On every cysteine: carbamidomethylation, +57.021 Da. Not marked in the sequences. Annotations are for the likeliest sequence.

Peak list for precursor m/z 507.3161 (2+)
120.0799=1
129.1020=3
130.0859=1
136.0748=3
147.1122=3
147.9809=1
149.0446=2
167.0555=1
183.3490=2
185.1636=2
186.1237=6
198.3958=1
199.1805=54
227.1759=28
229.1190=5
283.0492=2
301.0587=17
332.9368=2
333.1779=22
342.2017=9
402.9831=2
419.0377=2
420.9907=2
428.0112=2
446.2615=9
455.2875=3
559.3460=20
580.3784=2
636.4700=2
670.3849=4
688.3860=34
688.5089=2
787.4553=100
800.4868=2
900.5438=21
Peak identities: 787.46 y7 | 199.18 a2 | 688.39 y6 | 227.18 b2 | 333.18 y3 | 900.54 y8 | 559.35 y5 | 342.20 internal LVE | 446.26 y4 | 229.12 internal VE | 670.38 y6-H2O | 455.29 b4 | 147.11 y1 | 129.10 y1-H2O | 130.09 y1-NH3
Peptide: LLVELIGEK
P(correct): 0.99
PTMs: none
Theoretical neutral mass: 1012.6168 Da
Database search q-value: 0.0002
Source protein: ribonucleoside-diphosphate reductase (LOC113496347, A0A7E5VSQ2)

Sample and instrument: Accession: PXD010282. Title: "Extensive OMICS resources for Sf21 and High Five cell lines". The study's record names Spodoptera frugiperda and Trichoplusia ni. Conditions of this sample: strain: High Five; material: cells; extract: tryptic peptides, high pH reversed-phase prefractionated; method: MaxQuant Andromeda peak list, HCD FTMS. Cleaved with trypsin. Peaks come from MaxQuant's processed lists, in which most multiply charged fragments are given as 1+.